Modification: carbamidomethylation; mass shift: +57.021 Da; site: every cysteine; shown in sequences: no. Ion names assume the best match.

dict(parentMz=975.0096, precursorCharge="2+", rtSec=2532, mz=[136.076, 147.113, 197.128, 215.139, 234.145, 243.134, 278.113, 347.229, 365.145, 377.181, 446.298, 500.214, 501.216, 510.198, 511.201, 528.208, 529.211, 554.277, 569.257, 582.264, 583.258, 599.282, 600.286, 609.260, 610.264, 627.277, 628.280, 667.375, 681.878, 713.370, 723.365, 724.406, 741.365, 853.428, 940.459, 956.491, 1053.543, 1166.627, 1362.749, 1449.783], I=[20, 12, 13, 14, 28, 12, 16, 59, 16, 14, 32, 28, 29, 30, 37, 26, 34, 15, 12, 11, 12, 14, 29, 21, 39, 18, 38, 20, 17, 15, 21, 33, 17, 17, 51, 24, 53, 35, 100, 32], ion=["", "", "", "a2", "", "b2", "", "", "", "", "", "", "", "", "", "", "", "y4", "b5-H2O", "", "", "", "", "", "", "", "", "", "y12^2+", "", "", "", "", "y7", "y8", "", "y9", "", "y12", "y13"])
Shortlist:
- ELEQSPIVLSGELHNQR [98%]
Mods: none
Formula: C83H137N25O29
Cleavages seen: 7 of 16
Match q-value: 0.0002
Measured neutral mass: 1948.005 Da
Residues whose order the peaks leave open: E1-L2, E3-Q4, P6-V8, G11-L13, H14-R17

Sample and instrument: Conditions of this sample: organism: Metallosphaera javensis; material: whole cells; treatment: none (host monoculture). Digestion enzyme: trypsin. Acquired on Orbitrap Exploris 480 with HCD.